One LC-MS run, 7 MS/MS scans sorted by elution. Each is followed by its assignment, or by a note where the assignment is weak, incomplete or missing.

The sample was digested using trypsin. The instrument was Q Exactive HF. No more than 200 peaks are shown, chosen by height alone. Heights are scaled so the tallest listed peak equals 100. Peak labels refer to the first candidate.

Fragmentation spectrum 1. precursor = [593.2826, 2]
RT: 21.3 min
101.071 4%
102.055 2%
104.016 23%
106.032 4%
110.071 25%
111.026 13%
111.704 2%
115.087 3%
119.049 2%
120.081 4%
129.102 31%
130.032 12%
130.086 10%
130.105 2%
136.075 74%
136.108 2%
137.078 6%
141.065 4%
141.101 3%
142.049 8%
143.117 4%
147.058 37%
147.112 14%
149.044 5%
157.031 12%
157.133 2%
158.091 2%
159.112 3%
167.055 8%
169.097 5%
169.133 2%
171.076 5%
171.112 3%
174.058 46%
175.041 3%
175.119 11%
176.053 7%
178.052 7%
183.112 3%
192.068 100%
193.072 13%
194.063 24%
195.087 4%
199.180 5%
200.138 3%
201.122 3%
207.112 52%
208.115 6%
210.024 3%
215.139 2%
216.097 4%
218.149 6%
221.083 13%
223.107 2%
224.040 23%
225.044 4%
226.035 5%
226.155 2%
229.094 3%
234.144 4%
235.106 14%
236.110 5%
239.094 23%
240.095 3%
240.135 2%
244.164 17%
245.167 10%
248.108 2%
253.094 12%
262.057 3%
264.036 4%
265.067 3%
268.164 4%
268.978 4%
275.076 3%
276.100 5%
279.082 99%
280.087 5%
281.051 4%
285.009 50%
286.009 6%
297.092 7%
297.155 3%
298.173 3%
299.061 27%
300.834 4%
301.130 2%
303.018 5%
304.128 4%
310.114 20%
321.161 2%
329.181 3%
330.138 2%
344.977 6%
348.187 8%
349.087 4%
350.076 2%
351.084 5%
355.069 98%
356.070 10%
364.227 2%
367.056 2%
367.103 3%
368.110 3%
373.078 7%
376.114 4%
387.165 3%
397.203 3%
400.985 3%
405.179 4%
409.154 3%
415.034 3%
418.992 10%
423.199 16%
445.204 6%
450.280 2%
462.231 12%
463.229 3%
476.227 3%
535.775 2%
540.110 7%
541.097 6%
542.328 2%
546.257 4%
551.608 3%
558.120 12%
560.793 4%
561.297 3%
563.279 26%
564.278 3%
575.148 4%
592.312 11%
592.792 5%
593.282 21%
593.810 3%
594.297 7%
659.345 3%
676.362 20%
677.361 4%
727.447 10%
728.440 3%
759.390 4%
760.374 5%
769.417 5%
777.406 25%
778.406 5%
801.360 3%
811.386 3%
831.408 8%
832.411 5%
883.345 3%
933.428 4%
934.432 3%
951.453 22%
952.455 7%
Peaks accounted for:
y1+: 147.112
y2+: 234.144
y3+: 348.187
y4+: 462.231
y5+: 563.279
y6+: 676.362
y7+: 777.406
y8+: 951.453
y8++: 476.227
b2+: 235.106
b3+: 409.154
y1-H2O+: 129.102
y1-NH3+: 130.086
y4-NH3+: 445.204
y5-NH3+: 546.257
y6-NH3+: 659.345
y7-H2O+: 759.390
y7-NH3+: 760.374
y8-H2O+: 933.428
a2+: 207.112
precursor++: 593.282
LTN internal: 329.181
TNN internal: 330.138
imm. Y: 136.075
y1-H2O+ iso1: 130.105
imm. Y iso1: 137.078
a2+ iso1: 208.115
b2+ iso1: 236.110
y5+ iso1: 564.278
y6+ iso1: 677.361
y7+ iso1: 778.406
y8-H2O+ iso1: 934.432
y8+ iso1: 952.455
Proposed sequence: AYC[+71.0371]TLTNNSK (confidence 90%)

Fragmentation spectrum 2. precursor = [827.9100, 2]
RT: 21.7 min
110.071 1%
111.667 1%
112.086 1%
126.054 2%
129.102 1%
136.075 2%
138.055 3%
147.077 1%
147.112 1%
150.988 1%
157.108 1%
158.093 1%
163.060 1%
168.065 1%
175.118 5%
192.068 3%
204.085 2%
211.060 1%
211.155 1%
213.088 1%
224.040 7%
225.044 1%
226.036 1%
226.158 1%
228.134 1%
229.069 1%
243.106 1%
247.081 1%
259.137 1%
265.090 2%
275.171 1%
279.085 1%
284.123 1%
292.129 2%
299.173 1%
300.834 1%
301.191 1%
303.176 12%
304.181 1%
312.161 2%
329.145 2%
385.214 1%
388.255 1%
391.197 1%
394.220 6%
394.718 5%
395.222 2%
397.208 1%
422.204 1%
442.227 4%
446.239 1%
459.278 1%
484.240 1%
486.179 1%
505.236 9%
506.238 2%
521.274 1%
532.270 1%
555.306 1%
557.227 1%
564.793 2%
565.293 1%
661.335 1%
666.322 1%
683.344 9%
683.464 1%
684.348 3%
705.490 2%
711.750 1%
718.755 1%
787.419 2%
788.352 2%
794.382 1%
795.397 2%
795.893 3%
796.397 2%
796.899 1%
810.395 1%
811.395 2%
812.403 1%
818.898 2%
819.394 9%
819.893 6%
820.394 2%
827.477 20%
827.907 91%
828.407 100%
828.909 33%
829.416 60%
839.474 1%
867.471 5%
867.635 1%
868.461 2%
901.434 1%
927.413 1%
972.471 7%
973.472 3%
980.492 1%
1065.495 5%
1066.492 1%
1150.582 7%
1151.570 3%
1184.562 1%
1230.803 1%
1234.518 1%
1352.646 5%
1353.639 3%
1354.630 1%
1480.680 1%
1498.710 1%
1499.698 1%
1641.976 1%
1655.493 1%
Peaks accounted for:
y1+: 175.118
y3+: 303.176
y5+: 505.236
y8+: 788.352
y9+: 901.434
y10+: 972.471
y12+: 1184.562
y15+: 1498.710
b6+: 683.344
b8+: 867.471
b11+: 1150.582
b13+: 1352.646
y1-H2O+: 157.108
y1-NH3+: 158.093
b6-NH3+: 666.322
a8+: 839.474
precursor-H2O++: 818.898
precursor-NH3++: 819.394
precursor++: 827.907
PD internal: 213.088
VQ internal: 228.134
PDA internal: 284.123
PDAI internal: 397.208
PADSD internal: 486.179
PDAIPA internal: 565.293
imm. R-NH3: 112.086
y3+ iso1: 304.181
y5+ iso1: 506.238
b6+ iso1: 684.348
precursor-NH3++ iso1: 819.893
precursor-NH3++ iso2: 820.394
precursor++ iso1: 828.407
precursor++ iso2: 828.909
precursor++ iso3: 829.416
y10+ iso1: 973.472
b13+ iso1: 1353.639
Proposed sequence: RVQSPDAIPADSDAGR (confidence 99%)
Molecular formula: C67H111N23O26 | Calculated monoisotopic mass: 1653.8071 Da | Bond coverage: 8 of 15

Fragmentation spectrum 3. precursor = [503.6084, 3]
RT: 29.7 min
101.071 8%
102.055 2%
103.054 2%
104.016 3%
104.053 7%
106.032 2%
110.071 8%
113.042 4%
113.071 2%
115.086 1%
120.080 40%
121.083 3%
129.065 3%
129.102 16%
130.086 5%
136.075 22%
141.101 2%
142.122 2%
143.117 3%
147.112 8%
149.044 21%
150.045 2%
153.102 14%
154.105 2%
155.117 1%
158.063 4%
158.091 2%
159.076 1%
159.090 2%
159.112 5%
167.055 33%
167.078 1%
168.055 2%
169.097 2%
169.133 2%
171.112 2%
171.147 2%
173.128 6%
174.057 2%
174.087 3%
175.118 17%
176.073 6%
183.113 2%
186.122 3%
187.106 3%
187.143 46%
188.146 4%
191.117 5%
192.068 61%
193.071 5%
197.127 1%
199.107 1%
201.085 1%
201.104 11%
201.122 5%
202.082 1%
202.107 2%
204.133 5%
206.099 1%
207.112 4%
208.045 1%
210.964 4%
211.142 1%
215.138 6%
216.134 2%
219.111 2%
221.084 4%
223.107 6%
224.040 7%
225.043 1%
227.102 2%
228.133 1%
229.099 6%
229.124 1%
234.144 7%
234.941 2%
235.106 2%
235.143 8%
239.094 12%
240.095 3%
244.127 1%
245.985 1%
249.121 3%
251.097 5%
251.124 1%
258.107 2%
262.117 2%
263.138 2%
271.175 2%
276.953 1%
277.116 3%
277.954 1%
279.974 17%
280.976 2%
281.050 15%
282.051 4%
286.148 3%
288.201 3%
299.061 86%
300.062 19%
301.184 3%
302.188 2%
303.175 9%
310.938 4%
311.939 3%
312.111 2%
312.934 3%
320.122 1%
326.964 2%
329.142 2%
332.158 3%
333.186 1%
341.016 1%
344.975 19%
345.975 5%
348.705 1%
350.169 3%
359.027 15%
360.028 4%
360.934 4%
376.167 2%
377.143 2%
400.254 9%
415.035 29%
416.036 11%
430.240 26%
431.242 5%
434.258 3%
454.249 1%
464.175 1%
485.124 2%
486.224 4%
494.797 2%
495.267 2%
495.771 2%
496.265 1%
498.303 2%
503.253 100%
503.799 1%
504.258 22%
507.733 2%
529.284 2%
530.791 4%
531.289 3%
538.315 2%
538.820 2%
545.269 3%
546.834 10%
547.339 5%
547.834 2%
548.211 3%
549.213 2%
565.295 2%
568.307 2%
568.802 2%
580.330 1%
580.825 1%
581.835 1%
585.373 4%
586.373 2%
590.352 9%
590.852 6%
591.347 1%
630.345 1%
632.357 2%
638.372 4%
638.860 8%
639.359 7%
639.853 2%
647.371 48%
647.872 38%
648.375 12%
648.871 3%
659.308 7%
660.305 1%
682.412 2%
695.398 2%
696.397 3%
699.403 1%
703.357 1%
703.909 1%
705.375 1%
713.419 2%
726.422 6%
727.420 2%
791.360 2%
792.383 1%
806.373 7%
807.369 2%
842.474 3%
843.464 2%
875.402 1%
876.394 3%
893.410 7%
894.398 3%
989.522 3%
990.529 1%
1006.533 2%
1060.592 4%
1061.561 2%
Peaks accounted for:
y1+: 147.112
y2+: 204.133
y4+: 400.254
y6+: 585.373
y7+: 713.419
y8+: 842.474
y9+: 989.522
y9++: 495.267
y10+: 1060.592
y10++: 530.791
y11++: 580.330
y13++: 705.375
b2+: 187.106
b3+: 350.169
y1-H2O+: 129.102
y1-NH3+: 130.086
y2-H2O+: 186.122
y7-NH3+: 696.397
y7-NH3++: 348.705
b2-H2O+: 169.097
b3-H2O+: 332.158
a2+: 159.112
imm. Q: 101.071
imm. E: 102.055
imm. F: 120.080
imm. Y: 136.075
imm. F iso1: 121.083
y9++ iso1: 495.771
y10++ iso1: 531.289
y6+ iso1: 586.373
y9+ iso1: 990.529
Proposed sequence: VSYVAFEQGKPVGK (confidence 90%)
Molecular formula: C70H109N17O20 | Calculated monoisotopic mass: 1507.8035 Da | Bond coverage: 11 of 13

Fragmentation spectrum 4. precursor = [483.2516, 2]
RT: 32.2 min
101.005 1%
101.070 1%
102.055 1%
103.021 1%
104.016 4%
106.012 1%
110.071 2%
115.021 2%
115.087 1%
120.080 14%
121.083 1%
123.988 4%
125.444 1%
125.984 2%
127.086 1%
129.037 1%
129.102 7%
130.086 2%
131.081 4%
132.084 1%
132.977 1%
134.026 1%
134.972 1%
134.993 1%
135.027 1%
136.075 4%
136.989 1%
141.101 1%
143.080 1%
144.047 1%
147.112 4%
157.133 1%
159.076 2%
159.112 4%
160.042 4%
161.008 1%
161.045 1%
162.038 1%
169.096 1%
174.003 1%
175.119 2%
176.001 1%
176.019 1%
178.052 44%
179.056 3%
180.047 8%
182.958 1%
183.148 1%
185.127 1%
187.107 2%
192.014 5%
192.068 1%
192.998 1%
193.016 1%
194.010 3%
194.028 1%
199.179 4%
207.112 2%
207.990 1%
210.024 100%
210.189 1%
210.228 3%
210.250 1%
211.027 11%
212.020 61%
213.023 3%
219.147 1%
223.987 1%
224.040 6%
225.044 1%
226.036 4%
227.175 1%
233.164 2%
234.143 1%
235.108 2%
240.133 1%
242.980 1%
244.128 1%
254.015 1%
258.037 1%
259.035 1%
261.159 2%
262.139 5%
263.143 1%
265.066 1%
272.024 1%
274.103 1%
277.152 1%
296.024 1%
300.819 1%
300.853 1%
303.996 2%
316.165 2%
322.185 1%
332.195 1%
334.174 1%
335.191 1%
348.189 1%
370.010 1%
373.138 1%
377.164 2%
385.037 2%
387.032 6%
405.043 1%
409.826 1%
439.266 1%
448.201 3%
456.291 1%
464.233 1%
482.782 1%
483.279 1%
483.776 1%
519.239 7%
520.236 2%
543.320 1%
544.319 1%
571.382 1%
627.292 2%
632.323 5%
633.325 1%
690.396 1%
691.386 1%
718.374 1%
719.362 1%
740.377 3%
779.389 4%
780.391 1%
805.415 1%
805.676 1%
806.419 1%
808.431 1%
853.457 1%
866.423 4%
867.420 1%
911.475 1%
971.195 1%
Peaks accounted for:
y1+: 147.112
y2+: 262.139
y3+: 377.164
y4+: 448.201
y5+: 519.239
y6+: 632.323
y7+: 779.389
y8+: 866.423
b2+: 187.107
b3+: 334.174
y1-H2O+: 129.102
y1-NH3+: 130.086
y2-H2O+: 244.128
b2-H2O+: 169.096
b3-H2O+: 316.165
a2+: 159.112
imm. F: 120.080
imm. F iso1: 121.083
y2+ iso1: 263.143
y6+ iso1: 633.325
y7+ iso1: 780.391
y8+ iso1: 867.420
Proposed sequence: VSFLAADDK (confidence 99%)
Molecular formula: C43H68N10O15 | Calculated monoisotopic mass: 964.4866 Da | Bond coverage: 8 of 8

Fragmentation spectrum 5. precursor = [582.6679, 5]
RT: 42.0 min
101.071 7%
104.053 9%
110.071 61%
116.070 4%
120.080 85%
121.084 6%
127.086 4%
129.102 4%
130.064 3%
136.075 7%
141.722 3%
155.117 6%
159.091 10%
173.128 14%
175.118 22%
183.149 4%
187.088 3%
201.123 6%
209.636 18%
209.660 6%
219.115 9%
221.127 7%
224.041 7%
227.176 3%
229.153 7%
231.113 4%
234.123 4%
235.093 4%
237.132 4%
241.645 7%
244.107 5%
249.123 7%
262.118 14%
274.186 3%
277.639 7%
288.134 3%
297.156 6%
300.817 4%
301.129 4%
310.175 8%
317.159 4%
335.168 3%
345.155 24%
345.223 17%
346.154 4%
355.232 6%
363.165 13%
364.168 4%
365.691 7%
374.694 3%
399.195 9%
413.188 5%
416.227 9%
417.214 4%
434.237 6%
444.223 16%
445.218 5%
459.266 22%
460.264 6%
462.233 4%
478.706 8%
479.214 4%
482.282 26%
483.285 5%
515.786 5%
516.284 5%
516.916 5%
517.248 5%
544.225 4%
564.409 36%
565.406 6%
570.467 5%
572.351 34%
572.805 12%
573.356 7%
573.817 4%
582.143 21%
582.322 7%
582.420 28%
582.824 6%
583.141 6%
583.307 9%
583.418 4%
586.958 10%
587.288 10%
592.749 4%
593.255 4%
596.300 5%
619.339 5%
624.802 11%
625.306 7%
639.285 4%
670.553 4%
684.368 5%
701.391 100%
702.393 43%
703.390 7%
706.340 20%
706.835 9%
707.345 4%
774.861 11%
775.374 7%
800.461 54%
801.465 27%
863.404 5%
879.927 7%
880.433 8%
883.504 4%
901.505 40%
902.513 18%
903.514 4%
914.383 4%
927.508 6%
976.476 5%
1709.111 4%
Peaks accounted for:
y1+: 175.118
y2+: 274.186
y3+: 345.223
y4+: 482.282
y4++: 241.645
y5+: 619.339
y5++: 310.175
y6++: 374.694
y7+: 863.404
y8+: 976.476
y10++: 596.300
y11++: 624.802
y12++: 706.340
y13++: 774.861
y13+++: 516.916
y15++: 879.927
y15+++: 586.958
b2+: 231.113
y6-H2O++: 365.691
imm. Q: 101.071
imm. M: 104.053
imm. H: 110.071
imm. F: 120.080
imm. Y: 136.075
imm. W: 159.091
imm. F iso1: 121.084
y4+ iso1: 483.285
y13+++ iso1: 517.248
y15+++ iso1: 587.288
y11++ iso1: 625.306
y15++ iso1: 880.433
Proposed sequence: MVDFHGWM[Oxidation]MPLHYGSQLDEHHAVR (confidence 45%) or MVDFHGWMM[Oxidation]PLHYGSQIDEHHAVR (confidence 25%) or MVDFHGWM[Oxidation]MPLHYGSQIDEHHAVR (confidence 25%)
Likely also present: GGFTVELNGIR (2+), giving b3+ 262.118, b4+ 363.165, y4+ 459.266, b5+ 462.233, y5+ 572.351, y6+ 701.391, y7+ 800.461, y8+ 901.505

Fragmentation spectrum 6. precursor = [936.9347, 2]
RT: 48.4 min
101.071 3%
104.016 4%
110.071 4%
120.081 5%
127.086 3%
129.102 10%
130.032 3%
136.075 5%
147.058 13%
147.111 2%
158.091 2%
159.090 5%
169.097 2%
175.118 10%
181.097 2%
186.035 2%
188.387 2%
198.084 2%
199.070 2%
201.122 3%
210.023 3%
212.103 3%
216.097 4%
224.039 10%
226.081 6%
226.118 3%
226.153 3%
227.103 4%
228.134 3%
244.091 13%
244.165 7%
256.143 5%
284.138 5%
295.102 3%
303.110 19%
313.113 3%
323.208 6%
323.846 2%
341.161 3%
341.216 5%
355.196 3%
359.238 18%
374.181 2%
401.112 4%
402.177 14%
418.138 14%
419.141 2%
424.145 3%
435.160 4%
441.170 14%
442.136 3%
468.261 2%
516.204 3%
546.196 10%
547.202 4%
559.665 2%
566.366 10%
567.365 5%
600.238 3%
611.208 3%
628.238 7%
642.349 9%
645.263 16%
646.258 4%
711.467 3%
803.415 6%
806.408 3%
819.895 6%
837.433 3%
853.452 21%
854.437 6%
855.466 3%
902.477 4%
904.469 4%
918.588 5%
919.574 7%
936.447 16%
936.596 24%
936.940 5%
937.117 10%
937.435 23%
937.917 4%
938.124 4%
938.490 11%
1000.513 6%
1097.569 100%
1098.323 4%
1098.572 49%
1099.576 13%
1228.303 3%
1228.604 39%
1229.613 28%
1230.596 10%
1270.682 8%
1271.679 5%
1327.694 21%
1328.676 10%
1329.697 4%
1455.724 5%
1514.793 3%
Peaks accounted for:
y1+: 175.118
y3+: 359.238
y6+: 642.349
y8+: 853.452
y9+: 1000.513
y10+: 1097.569
y11+: 1228.604
y13+: 1455.724
b2+: 244.091
b3+: 418.138
b4+: 546.196
b5+: 645.263
y1-NH3+: 158.091
b2-H2O+: 226.081
b3-NH3+: 401.112
b5-NH3+: 628.238
a2+: 216.097
precursor++: 936.940
PA internal: 169.097
PN internal: 212.103
QV internal: 228.134
C[+71.0371]Q internal: 303.110
C[+71.0371]QV internal: 402.177
imm. Q: 101.071
imm. F: 120.081
b3+ iso1: 419.141
b4+ iso1: 547.202
y10+ iso1: 1098.572
y10+ iso2: 1099.576
y11+ iso1: 1229.613
Proposed sequence: NEC[+71.0371]QVMPFPNPADIAR (confidence 60%) or NEC[+71.0371]QVMPFPNPADLAR (confidence 30%)
I/L variants: identical fragment masses.

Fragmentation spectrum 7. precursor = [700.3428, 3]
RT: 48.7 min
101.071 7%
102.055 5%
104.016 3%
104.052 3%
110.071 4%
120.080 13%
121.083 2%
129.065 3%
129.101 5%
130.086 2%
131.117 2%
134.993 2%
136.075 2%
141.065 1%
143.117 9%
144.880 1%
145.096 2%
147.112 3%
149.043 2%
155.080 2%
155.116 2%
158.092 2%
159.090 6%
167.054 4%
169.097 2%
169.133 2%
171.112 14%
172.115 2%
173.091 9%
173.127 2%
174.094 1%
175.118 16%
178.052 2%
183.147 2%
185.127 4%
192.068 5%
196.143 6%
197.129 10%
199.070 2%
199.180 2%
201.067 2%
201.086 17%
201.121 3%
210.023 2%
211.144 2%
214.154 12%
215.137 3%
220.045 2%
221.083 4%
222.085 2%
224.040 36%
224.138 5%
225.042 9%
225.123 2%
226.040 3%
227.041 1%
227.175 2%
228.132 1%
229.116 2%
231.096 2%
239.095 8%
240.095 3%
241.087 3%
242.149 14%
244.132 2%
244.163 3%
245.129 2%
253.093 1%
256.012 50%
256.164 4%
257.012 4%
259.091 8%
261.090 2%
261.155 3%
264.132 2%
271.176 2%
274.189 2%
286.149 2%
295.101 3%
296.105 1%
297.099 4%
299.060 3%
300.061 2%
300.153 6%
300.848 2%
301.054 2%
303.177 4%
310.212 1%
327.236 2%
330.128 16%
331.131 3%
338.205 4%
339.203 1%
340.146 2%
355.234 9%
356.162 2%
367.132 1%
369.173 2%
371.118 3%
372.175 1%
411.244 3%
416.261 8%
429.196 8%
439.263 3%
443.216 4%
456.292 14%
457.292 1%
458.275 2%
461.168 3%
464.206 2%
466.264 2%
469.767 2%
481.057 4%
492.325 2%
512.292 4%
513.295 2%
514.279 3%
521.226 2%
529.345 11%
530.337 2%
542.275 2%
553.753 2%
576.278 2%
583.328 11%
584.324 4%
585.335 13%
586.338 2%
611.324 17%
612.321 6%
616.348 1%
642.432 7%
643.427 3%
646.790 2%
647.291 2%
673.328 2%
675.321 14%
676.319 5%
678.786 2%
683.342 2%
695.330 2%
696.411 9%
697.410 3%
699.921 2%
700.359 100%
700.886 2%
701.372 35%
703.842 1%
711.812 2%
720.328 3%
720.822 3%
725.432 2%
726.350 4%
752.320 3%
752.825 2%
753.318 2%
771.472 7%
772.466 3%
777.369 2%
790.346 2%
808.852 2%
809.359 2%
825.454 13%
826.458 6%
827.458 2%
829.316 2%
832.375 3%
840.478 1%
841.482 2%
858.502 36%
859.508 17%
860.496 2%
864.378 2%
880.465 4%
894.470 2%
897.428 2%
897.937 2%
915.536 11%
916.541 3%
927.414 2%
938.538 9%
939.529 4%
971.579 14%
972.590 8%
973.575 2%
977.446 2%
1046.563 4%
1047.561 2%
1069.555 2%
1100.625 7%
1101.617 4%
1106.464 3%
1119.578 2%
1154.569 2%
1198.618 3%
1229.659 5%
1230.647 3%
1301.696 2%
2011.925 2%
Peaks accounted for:
y1+: 175.118
y6+: 675.321
y7+: 790.346
y8+: 927.414
y8++: 464.206
y9++: 521.226
y11++: 678.786
y12++: 752.320
b2+: 242.149
b3+: 355.234
y1-NH3+: 158.092
y6-CH4SO+: 611.324
y7-CH4SO+: 726.350
y9-CH4SO+: 977.446
y11-CH4SO++: 646.790
y12-CH4SO++: 720.328
y14-NH3++: 864.378
b2-H2O+: 224.138
b2-NH3+: 225.123
b3-NH3+: 338.205
b4-NH3+: 466.264
b6-H2O+: 725.432
b11-H2O++: 703.842
a1+: 101.071
a2+: 214.154
a3+: 327.236
imm. E: 102.055
imm. M: 104.052
imm. H: 110.071
imm. F: 120.080
imm. W: 159.090
imm. F iso1: 121.083
y11-CH4SO++ iso1: 647.291
y6+ iso1: 676.319
y12++ iso1: 752.825
Proposed sequence: QLLQLFWENHDPAQGM[Oxidation]R (confidence 90%)
Molecular formula: C93H139N27O27S | Calculated monoisotopic mass: 2098.0054 Da | Bond coverage: 9 of 16
Likely also present: VAEEISEILLQR (2+), giving b2+ 171.112, b3+ 300.153, y2+ 303.177, y3+ 416.261, b4+ 429.196, y4+ 529.345, y5+ 642.432, y6+ 771.472, y7+ 858.502, y8+ 971.579, y9+ 1100.625